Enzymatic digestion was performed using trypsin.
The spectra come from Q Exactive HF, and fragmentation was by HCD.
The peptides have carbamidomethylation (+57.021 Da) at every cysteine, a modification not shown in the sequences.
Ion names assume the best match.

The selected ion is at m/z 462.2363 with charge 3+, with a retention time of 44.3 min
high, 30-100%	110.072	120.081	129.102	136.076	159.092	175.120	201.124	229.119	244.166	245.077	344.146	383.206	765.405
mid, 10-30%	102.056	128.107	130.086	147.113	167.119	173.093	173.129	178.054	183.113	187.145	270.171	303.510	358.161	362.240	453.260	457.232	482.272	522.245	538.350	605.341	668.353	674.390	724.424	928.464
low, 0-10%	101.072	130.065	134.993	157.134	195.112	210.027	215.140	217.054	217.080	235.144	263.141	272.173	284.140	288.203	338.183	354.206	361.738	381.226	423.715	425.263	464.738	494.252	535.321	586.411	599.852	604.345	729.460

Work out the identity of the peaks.
147.11 [y1 +K] | 244.17 [y2 +P] | 381.23 [y3 +H] | 482.27 [y4 +T] | 668.35 [y5 +W] | 765.41 [y6 +P] | 383.21 [y6(2+)] | 928.46 [y7 +Y] | 464.74 [y7(2+)] | 229.12 [b2 +LD] | 358.16 [b3 +E] | 457.23 [b4 +V] | 129.10 [y1-H2O] | 130.09 [y1-NH3] | 201.12 [a2] | 235.14 [int(VY-CO)] | 245.08 [int(DE)] | 263.14 [int(VY)] | 284.14 [int(PW)] | 344.15 [int(DEV)] | 522.25 [int(PWTH)] | 102.06 [imm(E)] | 110.07 [imm(H)] | 136.08 [imm(Y)] | 159.09 [imm(W)]

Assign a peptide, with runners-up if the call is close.
LDEVYPWTHPK (prob. 0.99)

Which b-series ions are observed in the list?
b2, b3 and b4.

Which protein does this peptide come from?
Secondary thiamine-phosphate synthase enzyme YjbQ (KB449_19750, A0ABT6TK67, Cohnella hashimotonis), residues 65 to 75.